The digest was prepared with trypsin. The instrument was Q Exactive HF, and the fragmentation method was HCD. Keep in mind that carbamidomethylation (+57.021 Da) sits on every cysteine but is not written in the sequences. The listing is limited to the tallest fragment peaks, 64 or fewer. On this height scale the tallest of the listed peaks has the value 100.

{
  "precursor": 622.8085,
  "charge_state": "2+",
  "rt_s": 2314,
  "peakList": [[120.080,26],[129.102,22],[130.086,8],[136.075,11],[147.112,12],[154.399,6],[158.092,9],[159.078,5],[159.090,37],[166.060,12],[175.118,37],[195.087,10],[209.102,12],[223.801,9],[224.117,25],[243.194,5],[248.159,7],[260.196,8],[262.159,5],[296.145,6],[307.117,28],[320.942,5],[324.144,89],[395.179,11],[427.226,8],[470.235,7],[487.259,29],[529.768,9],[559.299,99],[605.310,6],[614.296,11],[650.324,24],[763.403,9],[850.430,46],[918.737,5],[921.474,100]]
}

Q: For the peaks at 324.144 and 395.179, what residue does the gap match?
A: The gap comes to 71.035. The residue that fits is alanine (A), residue mass 71.037.

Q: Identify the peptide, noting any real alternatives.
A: WHASLYPASGR (firm)

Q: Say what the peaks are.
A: 175.118 = y1 +R; 487.259 = y5; 650.324 = y6 +Y; 763.403 = y7 +L; 850.430 = y8 +S; 921.474 = y9 +A; 529.768 = y10^2 +H; 324.144 = b2 +WH; 395.179 = b3 +A; 158.092 = y1-17; 470.235 = y5-17; 296.145 = a2; 614.296 = p-17^2; 209.102 = int(HA); 136.075 = imm Y; 159.090 = imm W

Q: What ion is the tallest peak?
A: Identity of m/z 921.474: y9 - the last 9 residues (ASLYPASGR), charge 1+.

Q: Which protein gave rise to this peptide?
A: Eukaryotic translation initiation factor 4E transporter (Eif4enif1, Q9EST3), residues 65 to 75.

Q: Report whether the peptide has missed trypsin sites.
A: Missed sites: 0.

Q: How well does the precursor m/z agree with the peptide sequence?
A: The computed m/z is 622.8122; the error is therefore -5.9 ppm.